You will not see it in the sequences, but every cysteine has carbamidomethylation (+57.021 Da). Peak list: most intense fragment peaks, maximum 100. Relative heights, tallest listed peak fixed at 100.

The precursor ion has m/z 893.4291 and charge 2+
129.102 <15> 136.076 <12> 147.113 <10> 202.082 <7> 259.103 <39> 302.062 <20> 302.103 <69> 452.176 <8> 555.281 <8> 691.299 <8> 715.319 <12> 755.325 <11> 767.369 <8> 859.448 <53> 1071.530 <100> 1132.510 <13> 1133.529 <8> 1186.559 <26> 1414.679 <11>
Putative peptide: SNGLDLDPDPNSSDVLK
Chance of being right: 90%
PTMs: none
Molecular formula: C74H120N20O31
Explained intensity: 62%
Cleavages seen: 7 of 16
Protein match: Probable protein phosphatase 2C 23 (PLL4, Q9ZV25)
Residues whose order the peaks leave open: S1-N2, D5-L6, P8-D9, P10-L16
Peak annotations: 129.102 (y1-H2O) | 147.113 (y1) | 202.082 (b2) | 259.103 (b3) | 715.319 (b7) | 859.448 (y8) | 1071.530 (y10) | 1186.559 (y11) | 1414.679 (y13)

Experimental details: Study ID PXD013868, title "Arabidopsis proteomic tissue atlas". Source species: Arabidopsis thaliana. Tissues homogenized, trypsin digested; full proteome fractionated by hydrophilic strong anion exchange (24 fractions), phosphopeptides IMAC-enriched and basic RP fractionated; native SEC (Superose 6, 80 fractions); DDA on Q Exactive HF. Sample conditions: strain: Columbia-0; genotype: wild type. Proteins were cut into peptides with trypsin. Recorded with HCD fragmentation (instrument: Q Exactive HF).